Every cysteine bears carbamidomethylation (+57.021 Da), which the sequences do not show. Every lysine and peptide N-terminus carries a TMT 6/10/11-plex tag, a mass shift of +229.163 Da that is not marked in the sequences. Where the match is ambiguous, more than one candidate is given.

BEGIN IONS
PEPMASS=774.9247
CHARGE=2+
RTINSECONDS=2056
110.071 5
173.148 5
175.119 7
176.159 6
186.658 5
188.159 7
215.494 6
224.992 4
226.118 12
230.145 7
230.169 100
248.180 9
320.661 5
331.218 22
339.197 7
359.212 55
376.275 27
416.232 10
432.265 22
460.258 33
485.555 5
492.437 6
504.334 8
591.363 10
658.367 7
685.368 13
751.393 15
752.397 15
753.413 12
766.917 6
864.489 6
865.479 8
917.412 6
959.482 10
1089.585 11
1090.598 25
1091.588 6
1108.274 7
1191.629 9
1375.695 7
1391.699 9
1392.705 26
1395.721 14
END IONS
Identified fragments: y1 376.275 | y2 504.334 | y3 591.363 | y4 751.393 | y7 1089.585 | b1 359.212 | b2 460.258 | b4 685.368 | a1 331.218 | a2 432.265 | cleaved tag 230.169
Call: ETPQLCSQK (99%)
Elemental formula: C60[13C]8H115N15[15N]2O21S
Precursor mass error: -2.2 ppm
Matched intensity: 53%
Cleavages seen: 7 of 8
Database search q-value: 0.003
Species: Mus musculus

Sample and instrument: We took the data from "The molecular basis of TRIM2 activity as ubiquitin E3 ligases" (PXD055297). Species in the dataset: Homo sapiens and Mus musculus. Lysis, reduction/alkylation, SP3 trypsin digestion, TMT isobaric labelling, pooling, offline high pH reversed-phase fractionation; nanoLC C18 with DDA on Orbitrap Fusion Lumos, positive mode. Conditions of this sample: method: TMT isobaric labelling, high pH reversed-phase fractionation, nanoLC-MS/MS DDA; fraction: fraction 10. The peptides result from digestion with trypsin. Ion dissociation was performed by HCD.